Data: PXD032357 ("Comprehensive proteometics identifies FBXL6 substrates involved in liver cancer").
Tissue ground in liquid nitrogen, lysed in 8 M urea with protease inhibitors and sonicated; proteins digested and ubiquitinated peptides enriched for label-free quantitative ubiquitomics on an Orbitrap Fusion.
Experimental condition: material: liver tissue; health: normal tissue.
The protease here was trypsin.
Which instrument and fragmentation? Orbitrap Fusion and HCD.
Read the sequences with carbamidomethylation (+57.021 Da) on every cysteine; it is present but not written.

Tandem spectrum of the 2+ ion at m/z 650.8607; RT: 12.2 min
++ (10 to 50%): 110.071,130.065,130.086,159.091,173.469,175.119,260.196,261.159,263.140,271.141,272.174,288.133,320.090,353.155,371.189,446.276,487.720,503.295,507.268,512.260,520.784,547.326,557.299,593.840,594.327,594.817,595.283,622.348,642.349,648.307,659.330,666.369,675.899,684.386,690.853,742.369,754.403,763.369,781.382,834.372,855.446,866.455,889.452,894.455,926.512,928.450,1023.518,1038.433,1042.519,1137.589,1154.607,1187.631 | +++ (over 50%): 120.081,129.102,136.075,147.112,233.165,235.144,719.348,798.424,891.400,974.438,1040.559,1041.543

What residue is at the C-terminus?
Lysine [K].

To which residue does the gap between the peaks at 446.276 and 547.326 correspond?
Gap of 101.050 observed, consistent with residue mass 101.048 for threonine (T).

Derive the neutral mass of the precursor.
The expression (m/z − 1.00728) × 2 evaluates to 1299.707 Da.

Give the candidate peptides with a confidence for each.
LFK[GG]NHTWIK
ID confidence: 99%
Close rivals: none

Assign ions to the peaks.
110.071: imm(H) | 120.081: imm(F) | 129.102: y1-H2O | 130.086: y1-NH3 | 147.112: y1 | 159.091: imm(W) | 233.165: a2 | 260.196: y2 | 261.159: b2 | 288.133: internal TW | 353.155: internal NHT | 446.276: y3 | 503.295: b3 | 512.260: b7-H2O 2+ | 520.784: y7 2+ | 547.326: y4 | 594.327: y8 2+ | 642.349: parent-NH3 2+ | 666.369: y5-H2O | 684.386: y5 | 754.403: b5 | 798.424: y6 | 855.446: b6 | 1023.518: b7-H2O | 1040.559: y7 | 1137.589: b8-NH3 | 1154.607: b8 | 1187.631: y8

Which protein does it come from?
Cytochrome P450 2C40 (Cyp2c40, P56657), residues 233 to 241.

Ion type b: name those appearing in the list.
b2, b3, b5, b6 and b8.